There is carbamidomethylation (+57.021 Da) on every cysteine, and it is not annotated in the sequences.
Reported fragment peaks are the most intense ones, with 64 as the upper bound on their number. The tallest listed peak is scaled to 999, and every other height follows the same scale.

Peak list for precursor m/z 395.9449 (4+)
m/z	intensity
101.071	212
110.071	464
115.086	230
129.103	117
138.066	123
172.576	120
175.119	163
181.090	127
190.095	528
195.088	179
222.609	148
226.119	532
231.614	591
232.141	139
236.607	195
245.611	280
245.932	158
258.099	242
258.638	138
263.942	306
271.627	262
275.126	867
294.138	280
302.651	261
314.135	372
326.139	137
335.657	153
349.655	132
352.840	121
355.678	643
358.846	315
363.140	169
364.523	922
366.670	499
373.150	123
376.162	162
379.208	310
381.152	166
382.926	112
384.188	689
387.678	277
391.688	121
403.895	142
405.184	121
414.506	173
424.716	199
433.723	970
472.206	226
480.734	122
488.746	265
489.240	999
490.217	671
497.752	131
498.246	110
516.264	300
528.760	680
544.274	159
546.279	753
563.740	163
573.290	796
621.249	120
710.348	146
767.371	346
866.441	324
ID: HHSQPQVGHGHFGR
Estimated confidence: firm, 99%
Modified residues: none | Chemical formula: C68H97N27O18 | Monoisotopic mass: 1579.7505 Da | Mass error: +0.0 ppm | Bond coverage: 11 of 13 | Precursor neutral mass: 1579.750 Da
Peak identities:
101.071	212	immonium Q
110.071	464	immonium H
115.086	230	none
129.103	117	none
138.066	123	b2²⁺
172.576	120	b3-H2O²⁺
175.119	163	y1
181.090	127	none
190.095	528	none
195.088	179	int GH
222.609	148	none
226.119	532	int QP
231.614	591	none
232.141	139	y2
236.607	195	b4-H2O²⁺
245.611	280	b4²⁺
245.932	158	none
258.099	242	none
258.638	138	y4²⁺
263.942	306	none
271.627	262	none
275.126	867	b2
294.138	280	b5²⁺
302.651	261	none
314.135	372	none
326.139	137	none
335.657	153	none
349.655	132	b6-NH3²⁺
352.840	121	none
355.678	643	y6²⁺
358.846	315	none
363.140	169	none
364.523	922	y10³⁺
366.670	499	none
373.150	123	none
376.162	162	none
379.208	310	y3
381.152	166	none
382.926	112	none
384.188	689	y7²⁺
387.678	277	none
391.688	121	p-NH3⁴⁺
403.895	142	none
405.184	121	none
414.506	173	none
424.716	199	none
433.723	970	y8²⁺
472.206	226	b4-H2O
480.734	122	none
488.746	265	none
489.240	999	y9-NH3²⁺
490.217	671	b4
497.752	131	y9²⁺
498.246	110	none
516.264	300	y4
528.760	680	none
544.274	159	none
546.279	753	y10²⁺
563.740	163	none
573.290	796	y5
621.249	120	none
710.348	146	y6
767.371	346	y7
866.441	324	y8

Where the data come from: Recorded for this sample: run type: standard. Fragmented by HCD. Source: synthetic peptides.